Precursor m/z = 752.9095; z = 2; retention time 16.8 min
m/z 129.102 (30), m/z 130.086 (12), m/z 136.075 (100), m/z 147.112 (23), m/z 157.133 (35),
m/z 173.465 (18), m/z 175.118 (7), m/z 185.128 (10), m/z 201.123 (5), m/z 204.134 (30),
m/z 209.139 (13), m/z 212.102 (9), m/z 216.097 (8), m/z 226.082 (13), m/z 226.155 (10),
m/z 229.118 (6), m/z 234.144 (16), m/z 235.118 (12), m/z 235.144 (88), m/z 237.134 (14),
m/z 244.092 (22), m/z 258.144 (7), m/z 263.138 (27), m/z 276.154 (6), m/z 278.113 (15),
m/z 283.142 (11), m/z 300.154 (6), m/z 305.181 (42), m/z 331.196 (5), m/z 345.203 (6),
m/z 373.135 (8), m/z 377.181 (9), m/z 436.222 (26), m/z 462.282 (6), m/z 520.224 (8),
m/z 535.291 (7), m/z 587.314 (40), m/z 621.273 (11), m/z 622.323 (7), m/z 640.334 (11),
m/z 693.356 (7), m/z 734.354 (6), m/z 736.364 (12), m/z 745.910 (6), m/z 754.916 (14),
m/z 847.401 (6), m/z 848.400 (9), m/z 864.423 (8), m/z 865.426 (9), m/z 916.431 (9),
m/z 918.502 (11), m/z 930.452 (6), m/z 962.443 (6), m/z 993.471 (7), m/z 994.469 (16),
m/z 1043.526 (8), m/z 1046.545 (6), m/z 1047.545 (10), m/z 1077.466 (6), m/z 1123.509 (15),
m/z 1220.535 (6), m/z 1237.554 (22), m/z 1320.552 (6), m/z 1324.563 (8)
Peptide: KPHVLDIDPNAASK
Probability correct: 0.99
Matched intensity: 23%; Bonds covered: 7 of 13; Precursor neutral mass: 1503.804 Da
Peak labels: 147.112 (y1), 234.144 (y2), 305.181 (y3), 587.314 (y6), 930.452 (y9), 1043.526 (y10), 640.334 (y12++), 226.155 (b2), 462.282 (b4), 918.502 (b8), 129.102 (y1-H2O), 130.086 (y1-NH3), 345.203 (b3-H2O)

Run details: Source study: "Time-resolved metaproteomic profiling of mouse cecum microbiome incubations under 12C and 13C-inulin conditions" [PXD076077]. The digesting enzyme was trypsin. Instrument and fragmentation method: Orbitrap Fusion, HCD.